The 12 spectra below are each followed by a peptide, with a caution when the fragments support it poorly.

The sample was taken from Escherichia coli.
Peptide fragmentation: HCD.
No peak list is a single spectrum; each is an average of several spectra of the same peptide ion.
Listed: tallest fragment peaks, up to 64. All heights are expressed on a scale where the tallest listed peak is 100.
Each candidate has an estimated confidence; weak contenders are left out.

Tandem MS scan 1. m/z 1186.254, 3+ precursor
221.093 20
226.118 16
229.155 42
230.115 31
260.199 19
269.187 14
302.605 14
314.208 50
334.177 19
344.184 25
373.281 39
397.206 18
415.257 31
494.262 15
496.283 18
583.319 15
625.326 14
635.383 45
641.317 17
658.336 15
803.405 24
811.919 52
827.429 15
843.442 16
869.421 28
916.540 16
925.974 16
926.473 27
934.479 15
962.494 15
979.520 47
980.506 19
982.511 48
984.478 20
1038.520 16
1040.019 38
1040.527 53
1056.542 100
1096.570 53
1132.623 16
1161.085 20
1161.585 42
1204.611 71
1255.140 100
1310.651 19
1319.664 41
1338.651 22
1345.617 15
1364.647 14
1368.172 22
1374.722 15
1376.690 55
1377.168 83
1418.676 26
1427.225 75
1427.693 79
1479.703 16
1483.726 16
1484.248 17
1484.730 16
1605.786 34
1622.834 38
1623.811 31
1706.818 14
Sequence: M(+15.99)SRSLLTNETSELDLLDQRPFDQTDFDILK (99%)
Formula: C153H246N40O55S
Protein match: Uncharacterized protein YheO (yheO, P64624)
Residues the ladder does not order: M1-L5, Q18-R19, P20-D22, Q23-D25, F26-D27, L29-K30
Annotated peaks:
y21++ 1255.140
y24++ 1427.225
y20++ 1204.611
y23++ 1376.690
y18++ 1096.570
y17++ isotope 1040.527
y13++ 811.919
internal-SLL 314.208
y16++ 982.511
y8 979.520
y5 635.383
y19++ isotope 1161.585
y22++ 1319.664
y3 373.281
y13 1622.834
y17++ 1040.019
y13-NH3 1605.786
internal-SLLT 415.257
internal-QT 230.115
y14++ 869.421
y15++ isotope 926.473
y24-NH3++ 1418.676
b6-NH3++ 344.184
y13-NH3++ 803.405
y23-NH3++ 1368.172
y11 1338.651
y19++ 1161.085
y2 260.199
y22-H2O++ 1310.651
y25++ isotope 1484.248
y15++ 925.974
y25++ 2nd isotope 1484.730
y25++ 1483.726
y8-NH3 962.494
b15 1706.818

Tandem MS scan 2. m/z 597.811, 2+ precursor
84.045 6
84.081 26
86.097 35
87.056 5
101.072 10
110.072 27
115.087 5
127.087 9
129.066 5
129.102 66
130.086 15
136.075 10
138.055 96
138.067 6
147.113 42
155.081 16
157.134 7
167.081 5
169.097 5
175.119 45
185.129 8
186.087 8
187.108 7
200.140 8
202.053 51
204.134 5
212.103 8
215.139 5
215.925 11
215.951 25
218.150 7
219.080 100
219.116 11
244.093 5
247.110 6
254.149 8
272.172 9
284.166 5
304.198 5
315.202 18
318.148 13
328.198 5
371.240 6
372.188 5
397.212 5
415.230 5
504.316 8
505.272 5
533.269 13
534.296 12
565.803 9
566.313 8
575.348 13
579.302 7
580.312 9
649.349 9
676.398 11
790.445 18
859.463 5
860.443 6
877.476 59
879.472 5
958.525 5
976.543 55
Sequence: AM(+15.99)VSNTATVL(+15.99)R (99%)
Formula: C48H87N15O18S
Protein match: Magnesium-transporting ATPase, P-type 1 (mgtA, P0ABB8)
Residues the ladder does not order: A1-M2, T8-V9
Annotated peaks:
b2 219.080
y8 877.476
y9 976.543
y1 175.119
L/I immonium 86.097
y7 790.445
b2-CH4SO 155.081
y5 575.348
b3 318.148
y6 676.398
b3-CH4SO 254.149
y4 504.316
y8-NH3 860.443
y9-H2O 958.525
y8-H2O 859.463
N immonium 87.056
y2 304.198

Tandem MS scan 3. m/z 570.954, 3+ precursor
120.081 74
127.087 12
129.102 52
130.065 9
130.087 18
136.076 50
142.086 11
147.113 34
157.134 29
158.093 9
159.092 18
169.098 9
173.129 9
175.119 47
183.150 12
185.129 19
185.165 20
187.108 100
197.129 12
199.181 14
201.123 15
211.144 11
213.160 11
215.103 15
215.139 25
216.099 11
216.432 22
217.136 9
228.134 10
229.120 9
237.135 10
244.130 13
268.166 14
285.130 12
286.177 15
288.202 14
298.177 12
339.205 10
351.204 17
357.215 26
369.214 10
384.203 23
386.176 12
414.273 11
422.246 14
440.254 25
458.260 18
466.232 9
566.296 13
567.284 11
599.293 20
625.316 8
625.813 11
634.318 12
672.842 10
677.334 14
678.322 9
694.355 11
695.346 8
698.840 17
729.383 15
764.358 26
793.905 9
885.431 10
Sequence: DVF(+0.98)VHFSAIQTNGFK (99%)
Formula: C80H115N19O23
Protein match: Cold shock-like protein CspE (cspE, P0A972)
Residues the ladder does not order: D1-V2, F3-V4, H5-I9, T11-N12, G13-F14
Annotated peaks:
a2 187.108
F immonium 120.081
y1-H2O 129.102
y1 147.113
internal-VHF 384.203
y1-NH3 130.087
y3 351.204
b2 215.103
y6-NH3 677.334
y5 566.296
y11++ isotope 625.813
y6 694.355
y6 isotope 695.346
y11++ 625.316

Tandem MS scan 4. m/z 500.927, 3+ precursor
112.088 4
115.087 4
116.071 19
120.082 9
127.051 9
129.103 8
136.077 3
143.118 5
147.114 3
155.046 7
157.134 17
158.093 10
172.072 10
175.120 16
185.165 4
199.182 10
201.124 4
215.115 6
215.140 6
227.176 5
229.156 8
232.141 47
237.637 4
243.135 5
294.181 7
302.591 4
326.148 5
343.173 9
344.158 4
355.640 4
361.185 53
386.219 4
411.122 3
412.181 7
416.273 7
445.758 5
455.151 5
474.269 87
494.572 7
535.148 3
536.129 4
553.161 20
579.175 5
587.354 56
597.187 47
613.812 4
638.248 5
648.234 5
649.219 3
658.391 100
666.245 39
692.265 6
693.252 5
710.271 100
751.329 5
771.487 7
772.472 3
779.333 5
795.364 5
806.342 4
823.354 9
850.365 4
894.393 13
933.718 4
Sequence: GNTGE(+43.99)NLLALLEGR (99%)
Formula: C62H105N19O24
Protein match: Small ribosomal subunit protein uS4 (rpsD, P0A7V8)
Residues the ladder does not order: G1-N2, T3-L8
Annotated peaks:
y6 658.391
y4 474.269
y5 587.354
y3 361.185
y2 232.141
y1 175.120
internal-LL-CO 199.182
y1-NH3 158.093
b2 172.072
y3-H2O 343.173
y5++ 294.181
b2-NH3 155.046
internal-LE-CO 215.140
y2-NH3 215.115
internal-LE 243.135
internal-LL 227.176
R-NH3 immonium 112.088
y3-NH3 344.158
y4++ 237.637

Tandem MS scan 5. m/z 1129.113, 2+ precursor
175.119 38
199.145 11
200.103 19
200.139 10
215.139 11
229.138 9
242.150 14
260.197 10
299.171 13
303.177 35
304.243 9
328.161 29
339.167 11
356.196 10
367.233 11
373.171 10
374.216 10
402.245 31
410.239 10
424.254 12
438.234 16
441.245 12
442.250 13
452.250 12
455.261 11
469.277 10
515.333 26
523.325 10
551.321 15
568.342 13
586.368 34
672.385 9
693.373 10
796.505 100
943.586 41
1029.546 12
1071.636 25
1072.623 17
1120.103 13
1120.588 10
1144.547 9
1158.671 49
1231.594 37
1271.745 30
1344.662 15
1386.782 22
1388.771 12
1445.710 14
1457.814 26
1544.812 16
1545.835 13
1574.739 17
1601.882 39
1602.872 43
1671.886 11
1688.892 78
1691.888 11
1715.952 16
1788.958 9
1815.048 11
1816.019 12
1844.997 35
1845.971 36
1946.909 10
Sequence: LN(+0.98)LAGVSGSADLSQFPIALVQR (99%)
Formula: C100H165N27O32
Protein match: Vitamin B12 transporter BtuB (btuB, P06129)
Residues the ladder does not order: L1-A4, G5-V6, P16-I17
Annotated peaks:
y7 796.505
y16 1688.892
y10 1158.671
y15 isotope 1602.872
y8 943.586
y15 1601.882
y1 175.119
y18 isotope 1845.971
y2 303.177
y18 1844.997
y5 586.368
y3 402.245
y11 1271.745
y13 1457.814
y4 515.333
y9 1071.636
y12 1386.782
y9 isotope 1072.623
y14 1544.812
b6-H2O 551.321
internal-LAG 242.150
y14 isotope 1545.835
precursor-H2O++ 1120.103
b5-H2O 452.250
b17 1671.886
precursor-NH3++ 1120.588

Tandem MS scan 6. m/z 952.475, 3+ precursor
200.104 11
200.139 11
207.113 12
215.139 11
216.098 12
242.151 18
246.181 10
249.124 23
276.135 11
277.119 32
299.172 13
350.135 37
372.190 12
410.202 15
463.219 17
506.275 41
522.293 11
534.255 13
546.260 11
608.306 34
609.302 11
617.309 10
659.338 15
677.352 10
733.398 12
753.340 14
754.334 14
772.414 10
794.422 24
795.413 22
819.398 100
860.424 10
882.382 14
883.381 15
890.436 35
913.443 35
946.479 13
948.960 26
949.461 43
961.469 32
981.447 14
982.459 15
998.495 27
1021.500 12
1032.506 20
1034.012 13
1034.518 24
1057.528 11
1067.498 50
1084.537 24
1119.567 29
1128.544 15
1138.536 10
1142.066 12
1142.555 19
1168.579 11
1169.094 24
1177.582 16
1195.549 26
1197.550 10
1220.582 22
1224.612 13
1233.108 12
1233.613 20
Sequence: EFIQ(+0.98)VAEEAEKDFRDLLNVPSNYK (90%)
Formula: C128H195N31O43
Protein match: Phosphoserine aminotransferase (serC, P23721)
Residues the ladder does not order: E1-F2, A6-D12, F13-L16, L17-V19, P20-K24
Annotated peaks:
y5 608.306
b16++ 961.469
b2 277.119
y19++ 1119.567
y20++ 1169.094
a2 249.124
y21++ 1233.613
y21-H2O++ 1224.612
precursor-H2O+++ 946.479
y12++ 733.398
b3-H2O 372.190
y5 isotope 609.302

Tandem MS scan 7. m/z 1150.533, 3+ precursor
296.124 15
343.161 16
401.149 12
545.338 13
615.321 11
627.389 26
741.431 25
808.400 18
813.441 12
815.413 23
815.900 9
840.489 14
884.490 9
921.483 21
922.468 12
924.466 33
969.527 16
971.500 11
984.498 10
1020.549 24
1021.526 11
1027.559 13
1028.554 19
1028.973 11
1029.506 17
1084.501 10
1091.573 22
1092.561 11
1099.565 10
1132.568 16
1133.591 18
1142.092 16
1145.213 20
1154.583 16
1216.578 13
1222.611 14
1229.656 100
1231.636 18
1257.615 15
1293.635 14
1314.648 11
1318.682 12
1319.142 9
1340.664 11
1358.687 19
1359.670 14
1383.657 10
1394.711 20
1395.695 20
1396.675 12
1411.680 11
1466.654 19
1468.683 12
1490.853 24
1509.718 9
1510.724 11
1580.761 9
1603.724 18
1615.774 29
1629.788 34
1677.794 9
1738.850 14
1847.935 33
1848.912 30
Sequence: NDLSYAGNFLN(+28.03)MMFSTPC(+57.02)EPYEVNPILER (90%)
Formula: C153H229N37O48S3
Protein match: Citrate synthase (gltA, P0ABH7)
Residues the ladder does not order: N1-L3, Y5-T16, P17-C18, P25-R29
Annotated peaks:
y10 1229.656
y13 1615.774
y5 627.389
y6 741.431
y11 1358.687
y13++ 808.400
y8 969.527
y9 1132.568
b3 343.161
y7 840.489
y11 isotope 1359.670
y11-H2O 1340.664
y10++ 615.321
y25++ 1510.724

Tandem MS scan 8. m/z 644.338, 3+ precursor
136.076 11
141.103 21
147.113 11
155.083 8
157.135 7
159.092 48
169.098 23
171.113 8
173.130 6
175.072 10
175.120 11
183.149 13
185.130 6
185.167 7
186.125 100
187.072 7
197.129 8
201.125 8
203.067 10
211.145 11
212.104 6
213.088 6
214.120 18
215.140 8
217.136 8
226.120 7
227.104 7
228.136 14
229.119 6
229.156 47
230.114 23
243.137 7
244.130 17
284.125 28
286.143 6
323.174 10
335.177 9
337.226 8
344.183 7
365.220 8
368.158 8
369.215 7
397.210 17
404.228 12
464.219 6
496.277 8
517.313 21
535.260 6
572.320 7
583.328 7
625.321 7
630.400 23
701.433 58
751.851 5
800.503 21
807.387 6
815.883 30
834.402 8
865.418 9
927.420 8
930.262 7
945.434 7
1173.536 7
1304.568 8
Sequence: Q(+0.98)QQSTLNGSWVALLQTR (50%); alternatively QQQSTLN(+0.98)GSWVALLQTR (25%); alternatively QQ(+0.98)QSTLNGSWVALLQTR (5%); alternatively QQQ(+0.98)STLNGSWVALLQTR (5%)
Protein match: Methyl-accepting chemotaxis protein I (tsr, P02942)
Annotated peaks under the best match:
y6 701.433
W immonium 159.092
y5 630.400
a2 230.114
y7 800.503
y4 517.313
y3 404.228
y1 175.120
b9-H2O 927.420
b3-H2O 368.158
b9 945.434

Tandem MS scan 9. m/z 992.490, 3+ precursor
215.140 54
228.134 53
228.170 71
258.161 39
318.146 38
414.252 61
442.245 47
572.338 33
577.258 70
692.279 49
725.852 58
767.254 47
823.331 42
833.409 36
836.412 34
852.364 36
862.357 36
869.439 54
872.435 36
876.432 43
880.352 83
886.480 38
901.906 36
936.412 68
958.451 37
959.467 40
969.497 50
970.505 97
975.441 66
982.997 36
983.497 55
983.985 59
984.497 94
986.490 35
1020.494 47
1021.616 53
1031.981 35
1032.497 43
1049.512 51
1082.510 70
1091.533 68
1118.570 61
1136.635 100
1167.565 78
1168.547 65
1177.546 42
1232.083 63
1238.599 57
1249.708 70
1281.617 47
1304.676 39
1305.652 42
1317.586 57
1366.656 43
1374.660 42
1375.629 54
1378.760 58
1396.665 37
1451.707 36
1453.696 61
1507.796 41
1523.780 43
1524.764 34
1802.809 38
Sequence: VKWVEGLTFLGESASGHQILMDGNSGDK (99%)
Formula: C130H203N35O43S
Protein match: Protein YhfA (yhfA, P0ADX1)
Residues the ladder does not order: G6-L7, G11-H17, G23-K28
Annotated peaks:
y23++ 1167.565
b2 228.170
y21++ 1082.510
y6 577.258
y9 936.412
y24++ 1232.083
b3 414.252
y10 1049.512
y7 692.279
y25++ 1281.617
y20++ isotope 1032.497
y11 1177.546
y26++ 1374.660
y8 823.331
y27+++ 959.467
y18 1802.809
y19++ 958.451
y18++ 901.906
precursor-H2O+++ 986.490
y20++ 1031.981

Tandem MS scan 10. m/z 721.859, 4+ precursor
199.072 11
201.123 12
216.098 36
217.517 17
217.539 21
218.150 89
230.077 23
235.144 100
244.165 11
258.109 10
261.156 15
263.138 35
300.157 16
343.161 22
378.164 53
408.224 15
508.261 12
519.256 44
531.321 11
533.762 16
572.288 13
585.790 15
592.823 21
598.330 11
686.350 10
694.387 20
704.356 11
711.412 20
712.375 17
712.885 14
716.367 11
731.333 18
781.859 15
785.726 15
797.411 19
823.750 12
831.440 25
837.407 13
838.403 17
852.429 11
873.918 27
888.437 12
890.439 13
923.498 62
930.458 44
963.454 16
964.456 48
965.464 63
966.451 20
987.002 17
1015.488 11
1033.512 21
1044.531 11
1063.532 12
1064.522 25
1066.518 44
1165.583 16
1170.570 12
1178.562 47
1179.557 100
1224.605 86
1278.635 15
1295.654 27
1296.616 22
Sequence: TNNSIASSHILALNYDHW(+15.99)HYSVVAR (95%)
Formula: C128H190N38O39
Protein match: Nucleoside-specific channel-forming protein Tsx (tsx, P0A927)
Residues the ladder does not order: T1-N2, S4-I5, A6-H9, N14-D16, S21-R25
Annotated peaks:
y15++ 930.458
b2 216.098
y14++ 873.918
y7 831.440
y8 1033.512
y6 694.387
y13++ 838.403
y16++ 987.002
y9++ 585.790
y12++ 781.859
y20+++ 785.726
y23+++ 890.439
y8-H2O++ 508.261
y9 1170.570
b2-NH3 199.072
y5 531.321
y8-H2O 1015.488
y22+++ 852.429

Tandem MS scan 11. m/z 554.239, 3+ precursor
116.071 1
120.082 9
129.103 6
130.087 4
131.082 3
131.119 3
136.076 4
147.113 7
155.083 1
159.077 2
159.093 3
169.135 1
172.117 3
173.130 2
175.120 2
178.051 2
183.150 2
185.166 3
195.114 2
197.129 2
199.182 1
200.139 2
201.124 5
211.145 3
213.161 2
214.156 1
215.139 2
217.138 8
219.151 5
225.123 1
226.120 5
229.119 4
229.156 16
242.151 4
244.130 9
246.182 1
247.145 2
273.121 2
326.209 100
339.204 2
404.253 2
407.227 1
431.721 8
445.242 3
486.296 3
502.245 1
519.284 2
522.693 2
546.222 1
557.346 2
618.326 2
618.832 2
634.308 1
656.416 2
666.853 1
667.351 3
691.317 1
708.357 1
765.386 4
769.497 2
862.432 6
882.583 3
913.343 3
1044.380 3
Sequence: IQFVMC(+305.07)DDGSLK (90%)
Formula: C68H109N17O25S3
Protein match: Recombination-associated protein RdgC (rdgC, P36767)
Residues the ladder does not order: I1-Q2, F3-C6, G9-L11
Annotated peaks:
F immonium 120.082
y1 147.113
y1-H2O 129.103
y1-NH3 130.087
b2 242.151
y4 404.253
y5 519.284
a2 214.156
b2-NH3 225.123
y6 634.308

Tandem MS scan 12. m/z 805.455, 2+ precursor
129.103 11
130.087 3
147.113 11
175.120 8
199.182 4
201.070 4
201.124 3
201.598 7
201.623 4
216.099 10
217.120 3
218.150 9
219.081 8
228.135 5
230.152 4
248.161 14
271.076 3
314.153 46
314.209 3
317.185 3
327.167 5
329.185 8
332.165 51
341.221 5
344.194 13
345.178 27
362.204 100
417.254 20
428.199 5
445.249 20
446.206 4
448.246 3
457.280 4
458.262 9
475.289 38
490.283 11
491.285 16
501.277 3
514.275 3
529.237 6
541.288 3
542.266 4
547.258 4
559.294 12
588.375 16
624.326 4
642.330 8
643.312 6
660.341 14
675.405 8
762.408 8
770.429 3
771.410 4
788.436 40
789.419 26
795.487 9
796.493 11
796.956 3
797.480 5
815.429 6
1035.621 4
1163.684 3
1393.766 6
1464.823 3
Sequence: VRNLLAQPAAGATEAK (90%)
Formula: C69H120N22O22
Residues the ladder does not order: V1-Q7, P8-A12, T13-E14
Annotated peaks:
y1-H2O 129.103
y1 147.113
y2 218.150
b7 795.487
y3-H2O 329.185
y9 815.429
y1-NH3 130.087
y2-NH3 201.124
y4 448.246